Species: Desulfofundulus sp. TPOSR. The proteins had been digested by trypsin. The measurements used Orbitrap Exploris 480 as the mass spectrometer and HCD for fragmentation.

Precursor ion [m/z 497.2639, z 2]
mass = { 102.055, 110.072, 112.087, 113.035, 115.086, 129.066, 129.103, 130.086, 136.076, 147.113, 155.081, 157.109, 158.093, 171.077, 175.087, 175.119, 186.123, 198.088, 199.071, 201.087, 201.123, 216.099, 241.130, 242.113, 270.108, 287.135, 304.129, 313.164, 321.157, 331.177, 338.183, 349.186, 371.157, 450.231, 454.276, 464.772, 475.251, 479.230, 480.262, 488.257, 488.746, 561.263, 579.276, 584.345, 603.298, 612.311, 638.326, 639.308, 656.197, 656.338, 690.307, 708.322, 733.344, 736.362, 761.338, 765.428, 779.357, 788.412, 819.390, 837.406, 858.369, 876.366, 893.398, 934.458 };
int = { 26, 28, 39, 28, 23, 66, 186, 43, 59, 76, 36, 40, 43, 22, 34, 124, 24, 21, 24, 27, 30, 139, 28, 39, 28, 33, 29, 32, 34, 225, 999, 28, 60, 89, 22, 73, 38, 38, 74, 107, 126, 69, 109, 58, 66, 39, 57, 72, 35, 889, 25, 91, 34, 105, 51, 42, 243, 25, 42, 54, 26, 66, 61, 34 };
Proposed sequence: RTPVSDYR (0.99)
Monoisotopic mass: 992.5039 Da | Error: +9.4 ppm | Explained intensity: 51% | Backbone bonds with an ion: 6 of 7 | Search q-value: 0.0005 | Neutral mass: 992.513 Da
Explained peaks: 112.09 (immonium R-NH3), 136.08 (immonium Y), 157.11 (y1-H2O), 158.09 (y1-NH3), 175.12 (y1), 241.13 (b2-NH3), 321.16 (y2-NH3), 338.18 (y2), 454.28 (b4), 488.26 (parent-H2O^2), 488.75 (parent-NH3^2), 638.33 (b6-H2O), 639.31 (y5), 656.34 (b6), 736.36 (y6), 819.39 (b7), 837.41 (y7)